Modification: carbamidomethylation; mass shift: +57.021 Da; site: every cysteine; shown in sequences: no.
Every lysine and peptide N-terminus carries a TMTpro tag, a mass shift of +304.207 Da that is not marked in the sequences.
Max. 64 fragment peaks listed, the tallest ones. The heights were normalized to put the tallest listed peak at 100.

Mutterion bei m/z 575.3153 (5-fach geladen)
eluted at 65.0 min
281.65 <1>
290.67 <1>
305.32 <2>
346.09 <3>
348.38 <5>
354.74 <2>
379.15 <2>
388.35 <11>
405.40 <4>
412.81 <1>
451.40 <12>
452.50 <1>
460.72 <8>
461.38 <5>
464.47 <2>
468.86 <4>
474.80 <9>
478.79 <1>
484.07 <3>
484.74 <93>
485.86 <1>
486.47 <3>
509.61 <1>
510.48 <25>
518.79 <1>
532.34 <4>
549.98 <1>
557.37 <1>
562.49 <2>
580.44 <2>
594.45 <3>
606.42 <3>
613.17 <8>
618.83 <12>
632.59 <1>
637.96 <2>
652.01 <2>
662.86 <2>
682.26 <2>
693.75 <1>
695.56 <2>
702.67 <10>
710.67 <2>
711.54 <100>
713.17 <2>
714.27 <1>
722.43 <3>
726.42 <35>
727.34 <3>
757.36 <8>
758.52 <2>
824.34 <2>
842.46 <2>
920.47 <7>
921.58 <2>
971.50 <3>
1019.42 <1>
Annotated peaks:
711.54 → y10++
726.42 → b7++
510.48 → b6++
618.83 → y11+++
451.40 → y1+
702.67 → y10-H2O++
757.36 → b4+
460.72 → b5++ or y5-H2O++
920.47 → b5+
405.40 → y4++
594.45 → b3+
354.74 → y3++
758.52 → b4+ 13C
580.44 → y2+
452.50 → y1+ 13C
Proposed peptide: SSDYYVKPVASEETQEK
Certainty: 99%
Other candidates: none
Molecular formula: C109[13C]21H205N23[15N]6O42
Share of listed intensity explained: 54%
Backbone bonds with an ion: 9 of 16
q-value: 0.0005
Protein match: S-arrestin (Sag, P20443)
Position in protein: 252-268
Observed mass: 2871.540 Da

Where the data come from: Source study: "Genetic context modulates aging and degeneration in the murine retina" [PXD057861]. The sample was obtained from Mus musculus. Half retinas extracted in methanol:acetonitrile:water, protein pellets resolubilized, reduced, alkylated, trypsin digested, C18 cleaned, TMTpro 16-plex labelled with pooled carrier; nanoLC 180 min on Orbitrap Eclipse with FAIMS, SPS MS3 real-time search, positive mode. The sample: material: retina; mixed conditions: nine mouse strains at 4, 12 and 18 months, both sexes, plus pooled carrier channel. The protease used was trypsin. Spectra from Orbitrap Eclipse, fragmentation method CID. Fragments were measured at unit resolution, so match them within 0.5 m/z.